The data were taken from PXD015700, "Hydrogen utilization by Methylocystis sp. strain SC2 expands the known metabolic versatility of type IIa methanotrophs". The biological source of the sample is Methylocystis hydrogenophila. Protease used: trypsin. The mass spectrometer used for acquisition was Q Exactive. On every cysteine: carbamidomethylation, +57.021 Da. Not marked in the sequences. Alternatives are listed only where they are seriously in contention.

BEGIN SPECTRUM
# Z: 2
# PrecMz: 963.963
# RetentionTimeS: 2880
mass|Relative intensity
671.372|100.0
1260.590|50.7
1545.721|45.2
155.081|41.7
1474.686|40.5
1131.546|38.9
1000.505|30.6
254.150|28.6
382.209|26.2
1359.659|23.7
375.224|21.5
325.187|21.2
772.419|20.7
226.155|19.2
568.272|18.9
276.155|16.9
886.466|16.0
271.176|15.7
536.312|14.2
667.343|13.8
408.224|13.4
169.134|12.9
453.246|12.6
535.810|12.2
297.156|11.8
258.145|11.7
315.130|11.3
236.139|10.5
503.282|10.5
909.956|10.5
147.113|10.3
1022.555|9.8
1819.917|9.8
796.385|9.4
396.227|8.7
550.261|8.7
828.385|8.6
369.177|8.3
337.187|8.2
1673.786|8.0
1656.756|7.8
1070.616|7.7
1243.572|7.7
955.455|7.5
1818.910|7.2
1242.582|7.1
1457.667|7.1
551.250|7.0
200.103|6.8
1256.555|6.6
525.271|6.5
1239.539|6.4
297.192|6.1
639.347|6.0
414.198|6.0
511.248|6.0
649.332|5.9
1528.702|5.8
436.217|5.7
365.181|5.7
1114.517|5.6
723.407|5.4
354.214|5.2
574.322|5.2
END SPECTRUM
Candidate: GPVQADVEMNNTPAQVEK (confidence 0.99)
Monoisotopic mass: 1925.9153 Da
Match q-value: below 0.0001
Precursor neutral mass: 1925.911 Da
Stretches of unproven order: G1-P2
Fragment matches: 147.113: y1, 155.081: b2, 200.103: internal QA, 226.155: a3, 236.139: b3-H2O, 254.150: b3, 258.145: y2-H2O, 276.155: y2, 297.156: internal PAQ, 315.130: internal QAD, 325.187: internal PVQ, 354.214: a4, 365.181: b4-NH3, 375.224: y3, 382.209: b4, 396.227: internal PVQA, 414.198: internal VQAD, 436.217: b5-NH3, 453.246: b5, 503.282: y4, 511.248: internal PVQAD, 550.261: b6-H2O, 551.250: b6-NH3, 568.272: b6, 574.322: y5, 639.347: a7, 649.332: b7-H2O, 667.343: b7, 671.372: y6, 772.419: y7, 796.385: b8, 828.385: y15-H2O++, 886.466: y8, 955.455: precursor-NH3++, 1000.505: y9, 1114.517: y10-NH3, 1131.546: y10, 1239.539: b12-NH3, 1242.582: y11-H2O, 1243.572: y11-NH3, 1256.555: b12, 1260.590: y11, 1359.659: y12, 1457.667: y13-NH3, 1474.686: y13, 1528.702: y14-NH3, 1545.721: y14, 1656.756: y15-NH3, 1673.786: y15